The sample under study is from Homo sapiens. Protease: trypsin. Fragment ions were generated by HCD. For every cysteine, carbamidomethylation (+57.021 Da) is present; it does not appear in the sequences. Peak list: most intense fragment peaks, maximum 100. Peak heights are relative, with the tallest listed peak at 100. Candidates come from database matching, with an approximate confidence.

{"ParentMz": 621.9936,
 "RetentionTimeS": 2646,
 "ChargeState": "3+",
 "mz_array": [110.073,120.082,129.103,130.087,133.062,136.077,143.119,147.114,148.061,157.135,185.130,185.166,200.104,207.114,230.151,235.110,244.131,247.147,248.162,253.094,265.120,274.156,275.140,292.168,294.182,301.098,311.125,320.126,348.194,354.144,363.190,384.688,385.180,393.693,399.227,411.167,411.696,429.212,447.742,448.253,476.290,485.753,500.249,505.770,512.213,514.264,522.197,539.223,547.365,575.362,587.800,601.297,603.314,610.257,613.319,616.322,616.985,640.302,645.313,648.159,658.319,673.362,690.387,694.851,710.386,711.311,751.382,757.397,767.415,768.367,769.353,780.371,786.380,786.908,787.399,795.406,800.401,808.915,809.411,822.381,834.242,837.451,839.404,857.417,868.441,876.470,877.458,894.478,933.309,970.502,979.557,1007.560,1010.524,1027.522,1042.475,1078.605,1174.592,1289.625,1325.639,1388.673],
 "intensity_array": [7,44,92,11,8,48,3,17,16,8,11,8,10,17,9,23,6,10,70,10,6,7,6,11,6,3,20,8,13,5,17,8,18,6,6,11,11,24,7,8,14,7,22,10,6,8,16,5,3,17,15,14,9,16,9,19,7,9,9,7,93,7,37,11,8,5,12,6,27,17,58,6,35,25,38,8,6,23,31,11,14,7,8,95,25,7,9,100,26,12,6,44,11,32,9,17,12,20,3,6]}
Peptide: KYALVDFGLAQGTHDTK
Certainty: high, 99%
Next best: none
Mods: none
Monoisotopic mass: 1862.9527 Da
Intensity explained: 78%
Backbone bonds with an ion: 15 of 16
From protein: Cell division cycle 7-related protein kinase (CDC7, O00311)
Protein positions: 191-207
Ions assigned: 147.11: y1+ | 248.16: y2+ | 363.19: y3+ | 500.25: y4+ | 601.30: y5+ | 658.32: y6+ | 786.38: y7+ | 393.69: y7++ | 857.42: y8+ | 429.21: y8++ | 970.50: y9+ | 485.75: y9++ | 1027.52: y10+ | 514.26: y10++ | 1174.59: y11+ | 587.80: y11++ | 1289.63: y12+ | 645.31: y12++ | 694.85: y13++ | 786.91: y15++ | 868.44: y16++ | 292.17: b2+ | 476.29: b4+ | 575.36: b5+ | 690.39: b6+ | 837.45: b7+ | 894.48: b8+ | 447.74: b8++ | 1007.56: b9+ | 1078.61: b10+ | 808.92: b15++ | 129.10: y1-H2O+ | 130.09: y1-NH3+ | 230.15: y2-H2O+ | 768.37: y7-H2O+ | 769.35: y7-NH3+ | 384.69: y7-H2O++ | 385.18: y7-NH3++ | 839.40: y8-H2O+ | 274.16: b2-H2O+ | 275.14: b2-NH3+ | 673.36: b6-NH3+ | 876.47: b8-H2O+ | 877.46: b8-NH3+ | 800.40: b15-NH3++ | 547.37: a5+ | 616.32: precursor-NH3+++ | 157.14: int(AL-CO) | 185.13: int(AL) | 200.10: int(AQ) | 207.11: int(YA-CO) | 235.11: int(YA) | 253.09: int(HD) | 320.13: int(DFG) | 348.19: int(YAL) | 354.14: int(THD) | 399.23: int(ALVD) | 411.17: int(GTHD) | 110.07: imm. H | 120.08: imm. F | 136.08: imm. Y | 809.41: b15++ 13C